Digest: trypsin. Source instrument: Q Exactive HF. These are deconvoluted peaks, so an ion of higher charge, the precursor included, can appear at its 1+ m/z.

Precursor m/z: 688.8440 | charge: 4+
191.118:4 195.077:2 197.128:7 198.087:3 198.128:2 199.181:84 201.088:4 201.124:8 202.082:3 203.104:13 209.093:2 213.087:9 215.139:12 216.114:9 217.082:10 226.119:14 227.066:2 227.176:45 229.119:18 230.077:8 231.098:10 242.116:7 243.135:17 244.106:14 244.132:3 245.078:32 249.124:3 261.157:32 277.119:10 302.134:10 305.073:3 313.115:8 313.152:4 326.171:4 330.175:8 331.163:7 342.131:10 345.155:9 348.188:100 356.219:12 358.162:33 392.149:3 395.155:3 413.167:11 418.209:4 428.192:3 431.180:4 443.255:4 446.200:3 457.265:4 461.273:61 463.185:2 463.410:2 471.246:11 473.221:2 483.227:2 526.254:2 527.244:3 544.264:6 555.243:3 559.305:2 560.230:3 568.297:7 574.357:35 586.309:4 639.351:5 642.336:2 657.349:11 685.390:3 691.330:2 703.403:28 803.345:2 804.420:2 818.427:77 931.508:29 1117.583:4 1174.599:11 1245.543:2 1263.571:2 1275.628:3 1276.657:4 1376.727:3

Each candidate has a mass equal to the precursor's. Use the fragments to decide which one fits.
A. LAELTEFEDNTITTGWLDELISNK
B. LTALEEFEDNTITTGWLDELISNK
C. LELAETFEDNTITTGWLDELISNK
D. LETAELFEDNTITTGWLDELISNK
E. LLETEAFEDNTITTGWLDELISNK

LLETEAFEDNTITTGWLDELISNK (E).

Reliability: 99%
Ion assignments: 197.128 (int TI-18), 199.181 (a2), 201.088 (int EA), 201.124 (int IS), 202.082 (int SN), 203.104 (int TT), 213.087 (int ET-18), 215.139 (int TI), 216.114 (int GW-28), 217.082 (int ED-28), 227.066 (int ED-18), 227.176 (b2), 229.119 (int LD), 230.077 (int DN), 231.098 (int ET), 243.135 (int LE), 244.106 (int GW), 244.132 (y2-17), 245.078 (int ED), 249.124 (int FE-28), 261.157 (y2), 277.119 (int FE), 302.134 (int TEA), 330.175 (y3-18), 331.163 (y3-17), 345.155 (int TGW), 348.188 (y3), 356.219 (b3), 358.162 (int LDE), 392.149 (int FED), 431.180 (int ETEA), 443.255 (y4-18), 457.265 (b4), 461.273 (y4), 463.185 (int AFED), 471.246 (int LDEL), 559.305 (y9(2+)), 568.297 (b5-18), 574.357 (y5), 586.309 (b5), 657.349 (b6), 685.390 (y6-18), 703.403 (y6), 804.420 (b7), 818.427 (y7), 931.508 (y8), 1117.583 (y9), 1174.599 (y10), 1245.543 (b11-18), 1263.571 (b11), 1376.727 (y12)